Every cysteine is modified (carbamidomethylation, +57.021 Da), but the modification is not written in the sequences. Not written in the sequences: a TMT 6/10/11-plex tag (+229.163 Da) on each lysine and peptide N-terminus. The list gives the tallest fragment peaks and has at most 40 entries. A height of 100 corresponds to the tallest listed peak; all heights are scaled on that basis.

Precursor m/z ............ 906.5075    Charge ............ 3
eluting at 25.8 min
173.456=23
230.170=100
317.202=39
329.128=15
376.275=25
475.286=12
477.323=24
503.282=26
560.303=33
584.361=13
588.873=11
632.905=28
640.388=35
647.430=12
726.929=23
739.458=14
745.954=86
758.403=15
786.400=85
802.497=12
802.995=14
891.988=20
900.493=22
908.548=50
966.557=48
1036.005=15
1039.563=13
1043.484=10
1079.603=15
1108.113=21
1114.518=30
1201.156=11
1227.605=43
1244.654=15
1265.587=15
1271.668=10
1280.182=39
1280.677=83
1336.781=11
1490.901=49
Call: SWGPEPCALPEKPAVYTK, confident, 99%
PTMs: only the fixed ones
Chemical formula: C117[13C]12H200N25[15N]3O33S
Intensity explained: 72%
Precursor neutral mass: 2716.501 Da
Stretches of unproven order: P4-E5, P6-C7, P10-E11, K12-A14
Peak annotations: tag ion at 230.170 | b1 at 317.202 | int. PCA at 329.128 | y1 at 376.275 | a2 at 475.286 | y2 at 477.323 | b2 at 503.282 | b3 at 560.303 | int. PEK at 584.361 | y7++ at 632.905 | y3 at 640.388 | y4 at 739.458 | y9++ at 745.954 | a5 at 758.403 | b5 at 786.400 | y10++ at 802.497 | y10++ 13C at 802.995 | p-H2O+++ at 900.493 | y13++ at 966.557 | b15++ at 1039.563 | b7 at 1043.484 | y15++ at 1079.603 | y16++ at 1108.113 | b8 at 1114.518 | y17++ at 1201.156 | b9 at 1227.605 | y9 at 1490.901

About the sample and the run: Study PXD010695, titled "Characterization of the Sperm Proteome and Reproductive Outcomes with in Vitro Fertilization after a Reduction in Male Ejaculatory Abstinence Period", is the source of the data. Source species: Homo sapiens. The sample: material: sperm from semen; clinical group: normal. Peptides were produced with trypsin as the protease. Which instrument and fragmentation? Orbitrap Fusion and HCD.